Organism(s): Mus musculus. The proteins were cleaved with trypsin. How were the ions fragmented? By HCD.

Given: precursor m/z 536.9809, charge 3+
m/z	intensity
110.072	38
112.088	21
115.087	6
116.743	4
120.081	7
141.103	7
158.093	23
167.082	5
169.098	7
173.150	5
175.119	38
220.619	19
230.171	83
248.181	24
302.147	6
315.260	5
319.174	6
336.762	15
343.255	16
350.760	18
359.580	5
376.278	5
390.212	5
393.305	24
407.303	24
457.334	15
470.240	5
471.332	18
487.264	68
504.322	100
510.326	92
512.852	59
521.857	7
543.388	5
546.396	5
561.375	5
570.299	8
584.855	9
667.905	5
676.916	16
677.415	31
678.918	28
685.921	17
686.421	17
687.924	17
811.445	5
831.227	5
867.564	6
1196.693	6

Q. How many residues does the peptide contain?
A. It contains 10 residues.

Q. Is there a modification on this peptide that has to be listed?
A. Yes. What should be reported: a TMT 6/10/11-plex tag on the N-terminus, a TMT 6/10/11-plex tag on K2 and phosphorylation on T5.

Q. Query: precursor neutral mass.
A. Computed: 1607.921 Da. Method: (m/z − 1.00728) × 3.

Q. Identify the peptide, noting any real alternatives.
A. [TMT6plex]-IK[TMT6plex]LQT[Phospho]PASGR
Confidence: 0.99

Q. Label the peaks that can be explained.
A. [(112.088, "immonium R-NH3"), (141.103, "PA-CO internal"), (158.093, "y1-NH3"), (169.098, "PA internal"), (175.119, "y1"), (230.171, "tag ion"), (302.147, "y3-NH3"), (315.260, "a1"), (319.174, "y3"), (343.255, "b1"), (350.760, "b2++"), (390.212, "y4"), (407.303, "b3++"), (470.240, "y5-NH3"), (471.332, "b4++"), (487.264, "y5"), (504.322, "prec-H3PO4+++"), (512.852, "b5-H3PO4++"), (561.375, "b6-H3PO4++"), (570.299, "y6-H3PO4"), (584.855, "y9-H3PO4++"), (811.445, "y8-H3PO4")]

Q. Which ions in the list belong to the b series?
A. b1, b2, b3 and b4.

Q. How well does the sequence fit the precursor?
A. Error +2.7 ppm vs. calculated m/z 536.9795.